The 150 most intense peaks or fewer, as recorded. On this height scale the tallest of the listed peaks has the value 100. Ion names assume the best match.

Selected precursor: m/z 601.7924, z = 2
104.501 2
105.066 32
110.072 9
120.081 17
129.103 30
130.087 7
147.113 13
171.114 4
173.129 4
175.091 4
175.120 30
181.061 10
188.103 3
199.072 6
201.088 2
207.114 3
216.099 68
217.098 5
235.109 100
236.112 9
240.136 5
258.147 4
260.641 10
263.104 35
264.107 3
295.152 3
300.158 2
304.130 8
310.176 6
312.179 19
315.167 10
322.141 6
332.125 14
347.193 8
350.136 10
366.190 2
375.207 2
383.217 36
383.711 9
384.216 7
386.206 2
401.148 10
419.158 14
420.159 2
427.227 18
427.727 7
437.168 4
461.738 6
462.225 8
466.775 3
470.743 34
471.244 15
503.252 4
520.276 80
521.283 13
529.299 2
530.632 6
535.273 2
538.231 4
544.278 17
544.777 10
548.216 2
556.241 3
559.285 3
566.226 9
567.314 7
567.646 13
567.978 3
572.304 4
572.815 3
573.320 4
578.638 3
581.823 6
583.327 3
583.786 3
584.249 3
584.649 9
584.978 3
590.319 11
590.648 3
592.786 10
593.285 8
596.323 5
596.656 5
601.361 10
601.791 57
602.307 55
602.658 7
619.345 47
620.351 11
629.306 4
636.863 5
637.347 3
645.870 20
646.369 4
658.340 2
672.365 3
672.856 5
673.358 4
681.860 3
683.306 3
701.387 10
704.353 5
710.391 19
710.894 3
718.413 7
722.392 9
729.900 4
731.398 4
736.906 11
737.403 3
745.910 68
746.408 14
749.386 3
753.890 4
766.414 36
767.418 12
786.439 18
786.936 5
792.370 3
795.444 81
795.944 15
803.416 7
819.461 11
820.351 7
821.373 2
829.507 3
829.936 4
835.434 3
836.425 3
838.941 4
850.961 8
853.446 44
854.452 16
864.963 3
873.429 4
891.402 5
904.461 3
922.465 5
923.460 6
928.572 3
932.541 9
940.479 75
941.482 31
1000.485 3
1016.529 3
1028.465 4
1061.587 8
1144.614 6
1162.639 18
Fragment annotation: 175.120 y1 +R; 312.179 y2 +H; 383.217 y3 +A; 520.276 y4 +H; 619.345 y5 +V; 310.176 y5++; 766.414 y6 +F; 383.711 y6++; 853.446 y7 +S; 427.227 y7++; 940.479 y8 +S; 470.743 y8++; 544.278 y9++ +F; 263.104 b2 +DF; 350.136 b3 +S; 437.168 b4 +S; 683.306 b6 +FV; 891.402 b8 +HA; 1028.465 b9 +H; 295.152 y2-NH3; 366.190 y3-NH3; 503.252 y4-NH3; 749.386 y6-NH3; 835.434 y7-H2O; 836.425 y7-NH3; 922.465 y8-H2O; 923.460 y8-NH3; 461.738 y8-H2O++; 462.225 y8-NH3++; 535.273 y9-H2O++; 332.125 b3-H2O; 419.158 b4-H2O; 566.226 b5-H2O; 235.109 a2; 322.141 a3; 592.786 prec-H2O++; 601.791 prec++; 110.072 H immonium; 120.081 F immonium; 236.112 a2 isotope; 264.107 b2 isotope; 384.216 y6++ isotope; 420.159 b4-H2O isotope; 427.727 y7++ isotope; 471.244 y8++ isotope; 521.283 y4 isotope; 544.777 y9++ isotope; 593.285 prec-H2O++ isotope; 620.351 y5 isotope; 767.418 y6 isotope; 854.452 y7 isotope; 941.482 y8 isotope
First choice: DFSSFVHAHR
ID confidence: very strong
Chemical formula: C54H75N17O15
Monoisotopic mass: 1201.5629 Da
Mass error: +6.1 ppm
Protein match: Iron-sulfur cluster-binding protein (SAMN02745219_00336, A0A1M6B7J8)
Position in protein: 582-591
Specificity: one end was not made by the enzyme

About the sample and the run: The specimen is from Desulfofundulus sp. TPOSR. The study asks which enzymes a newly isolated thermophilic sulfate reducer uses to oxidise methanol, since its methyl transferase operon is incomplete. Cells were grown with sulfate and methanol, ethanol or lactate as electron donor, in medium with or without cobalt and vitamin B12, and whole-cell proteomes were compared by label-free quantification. Sample details: strain: TPOSR (DSM 110707); genome: GCF_011393055.1; material: cells; treatment: lactate (20 mM) as electron donor; time: mid-exponential phase. The digestion used trypsin. Instrument: Orbitrap Exploris 480, HCD.